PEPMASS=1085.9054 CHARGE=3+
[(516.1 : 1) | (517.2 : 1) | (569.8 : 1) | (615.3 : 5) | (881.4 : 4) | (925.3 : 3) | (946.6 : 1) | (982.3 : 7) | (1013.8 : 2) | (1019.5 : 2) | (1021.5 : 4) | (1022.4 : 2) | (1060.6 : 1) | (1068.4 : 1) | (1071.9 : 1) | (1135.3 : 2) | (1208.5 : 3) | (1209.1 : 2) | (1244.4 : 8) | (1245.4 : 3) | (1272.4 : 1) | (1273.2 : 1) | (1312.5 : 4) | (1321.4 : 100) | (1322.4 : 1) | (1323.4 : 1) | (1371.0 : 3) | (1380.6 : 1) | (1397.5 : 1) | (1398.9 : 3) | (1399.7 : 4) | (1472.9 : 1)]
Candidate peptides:
#1 VVLFGVPGAFTPTC[Carbamidomethyl]SNQHVPGFINQAEQLK 90%
Formula: C148H227N39O42S; Calculated mass: 3254.6547 Da; Bonds covered: 7 of 29; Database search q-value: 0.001; Protein: Peroxiredoxin-2C (PRXIIC, Q9FR35); Protein positions: 38-67; Order not shown by the fragments: V1-L3, P7-A9, T11-V19, P20-K30
Assigned peaks: {"b6": 615.3, "y8-H2O": 925.3, "y27^3+": 982.3, "y20^2+": 1135.3, "y21^2+": 1208.5, "y11": 1244.4, "y11 isotope": 1245.4, "y24^2+": 1321.4, "y25^2+": 1371.0, "y26^2+": 1399.7}

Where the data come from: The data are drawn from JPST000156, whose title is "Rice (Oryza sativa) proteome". The sample analysed here came from Oryza sativa. Shotgun proteogenomics of undifferentiated cultured rice cells to build a proteome database that maps peptides to the rice genome and finds novel gene features. Tryptic digests were analysed unfractionated or after strong cation exchange or isoelectric focusing fractionation. Sample details: material: undifferentiated cultured cells; extract: tryptic digest; fraction: IEF fraction 5. Proteins were cut into peptides with trypsin. Source instrument: LTQ Orbitrap. Low-resolution MS/MS; allow 0.5 m/z on fragment masses.